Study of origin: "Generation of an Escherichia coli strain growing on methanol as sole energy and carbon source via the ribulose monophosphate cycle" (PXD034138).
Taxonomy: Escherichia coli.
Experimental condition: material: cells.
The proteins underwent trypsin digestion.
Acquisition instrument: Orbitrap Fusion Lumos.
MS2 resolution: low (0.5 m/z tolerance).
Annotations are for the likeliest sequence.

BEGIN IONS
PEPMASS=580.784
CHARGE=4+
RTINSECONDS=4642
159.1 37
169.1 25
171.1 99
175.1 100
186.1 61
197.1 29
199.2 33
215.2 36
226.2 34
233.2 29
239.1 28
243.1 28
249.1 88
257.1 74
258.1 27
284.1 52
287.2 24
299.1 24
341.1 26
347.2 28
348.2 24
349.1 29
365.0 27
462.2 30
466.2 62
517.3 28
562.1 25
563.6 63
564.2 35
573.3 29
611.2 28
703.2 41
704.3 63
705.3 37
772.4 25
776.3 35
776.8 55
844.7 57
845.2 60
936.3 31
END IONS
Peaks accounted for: 175.1: y1 +R, 347.2: y3 +AT, 573.3: y5 +PE, 287.2: y5(2+), 704.3: y6 +M, 703.2: y12(2+), 776.8: y13(2+) +F, 845.2: y14(2+) +H, 462.2: b4, 249.1: a2, 705.3: y6 M+1
Sequence: IYGQAVHFVNTRDDMPEATR
Probability: 0.90
Competing matches: none close
PTMs: none | Calculated monoisotopic mass: 2319.1066 Da | Intensity explained: 33% | Bonds covered: 8 of 19 | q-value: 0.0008 | From protein: LPS-assembly protein LptD (lptD, Q8XA13) | Location: 410-429 | Organism: Escherichia coli